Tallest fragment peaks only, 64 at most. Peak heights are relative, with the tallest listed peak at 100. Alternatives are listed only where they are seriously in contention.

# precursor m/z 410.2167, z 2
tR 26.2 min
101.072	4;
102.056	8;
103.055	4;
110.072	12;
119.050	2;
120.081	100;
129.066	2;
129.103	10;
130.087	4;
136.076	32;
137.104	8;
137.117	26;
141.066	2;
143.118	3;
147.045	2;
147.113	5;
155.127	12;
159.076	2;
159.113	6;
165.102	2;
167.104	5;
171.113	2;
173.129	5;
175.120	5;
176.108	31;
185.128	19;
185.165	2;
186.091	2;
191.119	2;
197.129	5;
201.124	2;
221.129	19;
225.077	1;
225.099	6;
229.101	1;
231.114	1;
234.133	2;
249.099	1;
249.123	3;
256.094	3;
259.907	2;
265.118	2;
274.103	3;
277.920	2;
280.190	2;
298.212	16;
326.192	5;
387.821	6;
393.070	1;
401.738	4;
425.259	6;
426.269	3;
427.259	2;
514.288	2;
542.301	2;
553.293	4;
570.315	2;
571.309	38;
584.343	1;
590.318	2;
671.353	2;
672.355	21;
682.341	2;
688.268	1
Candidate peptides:
#1 FTGSEIR[Label:13C(6)15N(4)] (confidence 99%)
Elemental formula: C29[13C]6H56N6[15N]4O12
Precursor error: +3.2 ppm
Explained intensity: 49%
Bond coverage: 6 of 6
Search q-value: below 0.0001
Order not shown by the fragments: none
Fragment matches: 185.128 = y1, 298.212 = y2, 427.259 = y3, 514.288 = y4, 571.309 = y5, 672.355 = y6, 249.123 = b2, 553.293 = y5-H2O, 231.114 = b2-H2O, 221.129 = a2, 141.066 = internal-TG-H2O, 159.076 = internal-TG, 256.094 = internal-GSE-H2O, 274.103 = internal-GSE, 102.056 = immonium E, 120.081 = immonium F

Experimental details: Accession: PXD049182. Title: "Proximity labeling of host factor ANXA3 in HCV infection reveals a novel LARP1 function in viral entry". Experimental condition: organism: Homo sapiens; hepatitis C virus; strain: Huh7.5; material: cell lysate streptavidin pull-down; extract: biotinylated proteins, streptavidin enrichment, in-gel trypsin digest. Protease for the digest: trypsin. Mass spectrometer: Q Exactive. Fragmentation method: HCD.